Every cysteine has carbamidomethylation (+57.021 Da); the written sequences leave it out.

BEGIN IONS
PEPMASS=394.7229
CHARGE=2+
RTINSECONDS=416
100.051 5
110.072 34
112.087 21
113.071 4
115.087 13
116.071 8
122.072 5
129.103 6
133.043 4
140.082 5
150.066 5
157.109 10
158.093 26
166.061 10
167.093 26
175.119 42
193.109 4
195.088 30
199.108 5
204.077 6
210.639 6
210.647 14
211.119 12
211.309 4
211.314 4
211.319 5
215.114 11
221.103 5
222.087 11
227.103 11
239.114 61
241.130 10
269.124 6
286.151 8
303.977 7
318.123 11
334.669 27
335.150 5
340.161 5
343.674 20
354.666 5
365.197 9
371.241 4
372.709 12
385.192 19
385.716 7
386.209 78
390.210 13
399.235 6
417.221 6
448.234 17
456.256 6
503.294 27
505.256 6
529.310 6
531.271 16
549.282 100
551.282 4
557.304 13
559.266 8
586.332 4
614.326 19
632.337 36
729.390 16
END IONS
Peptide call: REIGTGR
Chance of being right: 0.99
Next best: none close
Mods: none
Error: +1.5 ppm
Intensity explained: 36%
Backbone bonds with an ion: 6 of 6
Precursor neutral mass: 787.431 Da
Order taken from the database: none
Fragment assignments: 175.12 y1 +R, 390.21 y4 +GTG, 503.29 y5 +I, 632.34 y6 +E, 286.15 b2 +RE, 399.24 b3 +I, 456.26 b4 +G, 557.30 b5 +T, 614.33 b6 +G, 157.11 y1-H2O, 158.09 y1-NH3, 215.11 y2-NH3, 269.12 b2-NH3, 371.24 a3, 529.31 a5, 586.33 a6, 385.72 parent-H2O 2+, 386.21 parent-NH3 2+, 112.09 R-NH3 immonium

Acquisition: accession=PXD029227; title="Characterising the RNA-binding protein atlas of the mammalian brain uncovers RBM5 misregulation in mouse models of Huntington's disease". Sampled organism(s): Mus musculus. Sample details: material: brain hemisphere dissociated cells; genotype: wild type (R6/2 littermate); treatment: UV cross-linked (254 nm); extract: oligo(dT) pull-down of RNA-bound peptides; method: Q Exactive HF, C18 nanoLC, DDA. The digestion used trypsin. Precursor fragmentation: HCD.